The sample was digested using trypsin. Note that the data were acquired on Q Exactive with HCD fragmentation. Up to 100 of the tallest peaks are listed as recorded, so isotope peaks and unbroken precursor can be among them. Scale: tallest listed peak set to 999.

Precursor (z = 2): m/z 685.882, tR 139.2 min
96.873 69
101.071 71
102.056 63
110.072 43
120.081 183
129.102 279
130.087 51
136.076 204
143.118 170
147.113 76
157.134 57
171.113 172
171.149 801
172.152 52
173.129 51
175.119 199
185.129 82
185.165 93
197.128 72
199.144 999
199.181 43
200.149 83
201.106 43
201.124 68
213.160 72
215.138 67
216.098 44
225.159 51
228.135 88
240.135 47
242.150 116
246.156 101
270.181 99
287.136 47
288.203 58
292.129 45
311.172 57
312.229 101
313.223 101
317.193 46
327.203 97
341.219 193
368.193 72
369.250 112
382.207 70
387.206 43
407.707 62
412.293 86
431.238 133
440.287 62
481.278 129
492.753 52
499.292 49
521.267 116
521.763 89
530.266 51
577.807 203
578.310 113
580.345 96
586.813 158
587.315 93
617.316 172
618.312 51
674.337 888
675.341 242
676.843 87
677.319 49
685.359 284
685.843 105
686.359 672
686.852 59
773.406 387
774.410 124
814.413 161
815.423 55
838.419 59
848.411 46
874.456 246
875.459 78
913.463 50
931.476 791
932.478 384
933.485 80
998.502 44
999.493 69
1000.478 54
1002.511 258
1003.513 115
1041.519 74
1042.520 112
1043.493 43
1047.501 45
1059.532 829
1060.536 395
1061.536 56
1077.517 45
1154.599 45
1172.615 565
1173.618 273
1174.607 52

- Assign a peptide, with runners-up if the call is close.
  VVLGAGTVGWNAAR (confidence 0.99)

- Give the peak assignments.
  143.12  int LG-28
171.11  int LG
171.15  a2
172.15  a2 M+1
173.13  int TV-28
175.12  y1
185.17  int VL-28
199.14  b2
200.15  b2 M+1
201.12  int TV
213.16  int VL
242.15  int LGA
246.16  y2
270.18  int VLG
287.14  int GAGT
312.23  b3
317.19  y3
341.22  int VLGA
369.25  b4
387.21  y7^2
412.29  a5
431.24  y4
440.29  b5
492.75  y10-18^2
521.27  y11-18^2
530.27  y11^2
577.81  y12-18^2
578.31  y12-18^2 M+1
580.35  b7-18
586.81  y12^2
587.32  y12^2 M+1
617.32  y5
674.34  y6
675.34  y6 M+1
773.41  y7
774.41  y7 M+1
874.46  y8
875.46  y8 M+1
913.46  y9-18
931.48  y9
932.48  y9 M+1
933.49  y9 M+2
1002.51  y10
1003.51  y10 M+1
1041.52  y11-18
1059.53  y11
1060.54  y11 M+1
1061.54  y11 M+2
1154.60  y12-18
1172.62  y12
1173.62  y12 M+1

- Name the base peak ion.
  m/z: 199.144 | Ion: b2 | Description: the first 2 residues (VV), charge 1+